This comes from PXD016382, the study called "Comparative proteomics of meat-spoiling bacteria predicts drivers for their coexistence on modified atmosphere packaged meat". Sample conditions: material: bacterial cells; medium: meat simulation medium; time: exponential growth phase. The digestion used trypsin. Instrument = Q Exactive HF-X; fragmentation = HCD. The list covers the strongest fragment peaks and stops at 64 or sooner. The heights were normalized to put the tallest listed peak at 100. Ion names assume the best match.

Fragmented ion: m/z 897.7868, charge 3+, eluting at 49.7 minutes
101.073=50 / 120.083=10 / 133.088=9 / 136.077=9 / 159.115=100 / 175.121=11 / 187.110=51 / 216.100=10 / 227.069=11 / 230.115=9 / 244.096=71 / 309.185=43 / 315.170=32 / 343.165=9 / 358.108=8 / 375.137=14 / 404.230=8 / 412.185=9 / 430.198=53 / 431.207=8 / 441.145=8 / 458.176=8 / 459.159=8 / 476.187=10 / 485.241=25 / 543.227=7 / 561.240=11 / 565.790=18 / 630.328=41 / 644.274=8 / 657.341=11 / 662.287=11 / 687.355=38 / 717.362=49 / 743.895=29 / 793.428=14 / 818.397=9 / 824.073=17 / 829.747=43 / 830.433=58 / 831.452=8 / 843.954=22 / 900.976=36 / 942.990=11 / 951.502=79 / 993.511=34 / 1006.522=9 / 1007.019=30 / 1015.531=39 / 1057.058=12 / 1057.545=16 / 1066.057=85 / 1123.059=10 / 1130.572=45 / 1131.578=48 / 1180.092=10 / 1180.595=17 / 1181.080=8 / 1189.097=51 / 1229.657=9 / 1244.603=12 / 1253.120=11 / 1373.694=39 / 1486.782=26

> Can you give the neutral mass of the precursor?
Taking the proton mass 1.00728 off the m/z and then multiplying by 3 gives 2690.339 Da.

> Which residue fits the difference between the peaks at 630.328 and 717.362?
The interval measures 87.034 and matches serine (S), residue mass 87.032.

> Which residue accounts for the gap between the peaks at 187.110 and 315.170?
The gap amounts to 128.060; the matching residue is glutamine (Q) at residue mass 128.059.

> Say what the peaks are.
{"y1 +R": 175.12, "y3 +QT": 404.23, "y5 +PE": 630.33, "y6 +S": 717.36, "y8 +YL": 993.51, "y9 +H": 1130.57, "y9^2": 565.79, "y12 +GSV": 1373.69, "y12^2": 687.36, "y13 +I": 1486.78, "y13^2": 743.90, "y14^2 +V": 793.43, "y15^2 +T": 843.95, "y16^2 +N": 900.98, "y17^2 +T": 951.50, "y18^2 +Q": 1015.53, "y19^2 +T": 1066.06, "y20^2 +M": 1131.58, "y21^2 +D": 1189.10, "y22^2 +Q": 1253.12, "b2 +SV": 187.11, "b3 +Q": 315.17, "b4 +D": 430.20, "b5 +M": 561.24, "b6 +T": 662.29, "y17-17^2": 942.99, "y18-18^2": 1006.52, "y18-17^2": 1007.02, "y19-18^2": 1057.06, "y19-17^2": 1057.55, "y20-17^2": 1123.06, "y21-18^2": 1180.09, "y22-17^2": 1244.60, "b4-18": 412.19, "b5-18": 543.23, "b6-18": 644.27, "a2": 159.12, "internal TN": 216.10, "internal TQ": 230.12, "internal QD": 244.10, "internal VQD": 343.17, "internal QDM": 375.14, "internal QDMT": 476.19, "imm. Q": 101.07, "imm. Y": 136.08, "y21-18^2+i": 1180.60}

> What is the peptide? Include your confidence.
SVQDMTQTNTVIGSVHYLSPEQTR
ID confidence: very strong, 99%